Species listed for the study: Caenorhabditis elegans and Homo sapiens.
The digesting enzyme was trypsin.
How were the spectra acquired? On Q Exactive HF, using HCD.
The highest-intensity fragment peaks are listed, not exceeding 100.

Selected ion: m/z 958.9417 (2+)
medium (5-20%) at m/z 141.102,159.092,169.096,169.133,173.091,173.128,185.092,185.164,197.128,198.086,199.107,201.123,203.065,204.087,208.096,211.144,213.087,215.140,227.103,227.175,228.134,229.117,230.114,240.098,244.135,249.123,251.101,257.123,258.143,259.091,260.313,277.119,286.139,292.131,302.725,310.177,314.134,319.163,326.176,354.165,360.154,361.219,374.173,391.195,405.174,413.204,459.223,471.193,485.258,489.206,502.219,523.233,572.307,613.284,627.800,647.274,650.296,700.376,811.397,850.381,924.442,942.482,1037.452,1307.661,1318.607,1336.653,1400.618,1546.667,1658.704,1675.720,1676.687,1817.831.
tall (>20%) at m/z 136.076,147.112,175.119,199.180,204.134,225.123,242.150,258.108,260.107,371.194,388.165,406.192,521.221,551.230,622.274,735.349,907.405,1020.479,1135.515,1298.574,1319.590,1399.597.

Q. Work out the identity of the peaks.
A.
147.112  y1 +K
204.134  y2 +G
319.163  y3 +D
406.192  y4 +S
521.221  y5 +D
622.274  y6 +T
735.349  y7 +L
850.381  y8 +D
907.405  y9 +G
1020.479  y10 +L
1135.515  y11 +D
1298.574  y12 +Y
1399.597  y13 +T
1546.667  y14 +F
1675.720  y15 +E
242.150  b2 +LQ
371.194  b3 +E
1658.704  y15-NH3
225.123  b2-NH3
354.165  b3-NH3
197.128  internal-LT-H2O
201.123  internal-DL-CO
203.065  internal-DS
215.140  internal-LT
229.117  internal-DL
230.114  internal-QE-CO
240.098  internal-QE-H2O
249.123  internal-FT
258.108  internal-QE
277.119  internal-EF
286.139  internal-DLG
405.174  internal-QEF
136.076  immonium Y

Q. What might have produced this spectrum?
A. LQEFTYDLGDLTDSDGK
Confidence in the match: 99%

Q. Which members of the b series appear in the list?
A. b2 and b3.